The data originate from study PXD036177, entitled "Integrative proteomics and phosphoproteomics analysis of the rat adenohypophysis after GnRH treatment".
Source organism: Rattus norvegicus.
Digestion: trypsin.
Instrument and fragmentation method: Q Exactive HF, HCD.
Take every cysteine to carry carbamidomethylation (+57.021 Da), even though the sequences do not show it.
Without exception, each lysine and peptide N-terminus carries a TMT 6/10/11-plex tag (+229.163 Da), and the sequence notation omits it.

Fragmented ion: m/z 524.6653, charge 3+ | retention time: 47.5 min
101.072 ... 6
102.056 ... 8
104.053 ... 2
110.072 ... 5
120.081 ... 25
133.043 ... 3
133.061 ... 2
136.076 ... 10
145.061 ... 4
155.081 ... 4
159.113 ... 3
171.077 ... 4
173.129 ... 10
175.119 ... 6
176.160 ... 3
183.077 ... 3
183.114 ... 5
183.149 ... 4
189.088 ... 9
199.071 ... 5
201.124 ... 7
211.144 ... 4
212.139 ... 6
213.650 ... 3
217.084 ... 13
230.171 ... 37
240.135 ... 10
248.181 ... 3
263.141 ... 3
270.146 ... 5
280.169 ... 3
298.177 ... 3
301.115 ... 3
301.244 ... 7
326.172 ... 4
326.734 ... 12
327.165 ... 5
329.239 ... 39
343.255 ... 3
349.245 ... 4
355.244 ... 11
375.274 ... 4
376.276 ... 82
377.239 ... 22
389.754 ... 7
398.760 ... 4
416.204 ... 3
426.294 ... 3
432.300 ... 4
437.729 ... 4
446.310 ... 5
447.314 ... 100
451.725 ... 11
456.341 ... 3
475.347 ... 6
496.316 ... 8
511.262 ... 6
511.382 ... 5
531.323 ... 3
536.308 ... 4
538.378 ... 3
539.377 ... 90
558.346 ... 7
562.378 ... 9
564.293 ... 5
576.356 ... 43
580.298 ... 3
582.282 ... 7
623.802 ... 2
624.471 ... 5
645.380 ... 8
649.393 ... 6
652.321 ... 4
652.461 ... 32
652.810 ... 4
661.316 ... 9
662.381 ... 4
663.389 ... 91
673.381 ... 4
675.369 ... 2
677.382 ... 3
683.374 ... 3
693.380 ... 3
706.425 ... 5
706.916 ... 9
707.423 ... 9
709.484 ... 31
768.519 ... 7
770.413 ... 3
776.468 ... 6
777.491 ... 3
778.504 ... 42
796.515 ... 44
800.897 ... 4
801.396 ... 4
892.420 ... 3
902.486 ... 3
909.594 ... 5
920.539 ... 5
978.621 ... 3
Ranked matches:
1) VPLIGSLSEAK - very strong, 99%
Mods: only the fixed ones
Calculated monoisotopic mass: 1570.9700 Da
Precursor mass error: +2.6 ppm
Explained intensity: 68%
Bonds covered: 10 of 10
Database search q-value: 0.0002
Labelled peaks:
* 102.06 = immonium E
* 145.06 = internal GS
* 173.13 = internal SL-28
* 183.11 = internal SL-18
* 183.15 = internal PL-28
* 189.09 = internal SE-28
* 199.07 = internal SE-18
* 201.12 = internal SL
* 211.14 = internal PL
* 217.08 = internal SE
* 230.17 = whole tag
* 280.17 = y3-17^2
* 301.24 = a1
* 329.24 = b1
* 376.28 = y1
* 426.29 = b2
* 447.31 = y2
* 511.38 = a3
* 539.38 = b3
* 558.35 = y3-18
* 576.36 = y3
* 624.47 = a4
* 645.38 = y4-18
* 652.46 = b4
* 663.39 = y4
* 709.48 = b5
* 768.52 = a6
* 776.47 = y5
* 778.50 = b6-18
* 796.52 = b6
* 909.59 = b7
* 978.62 = b8-18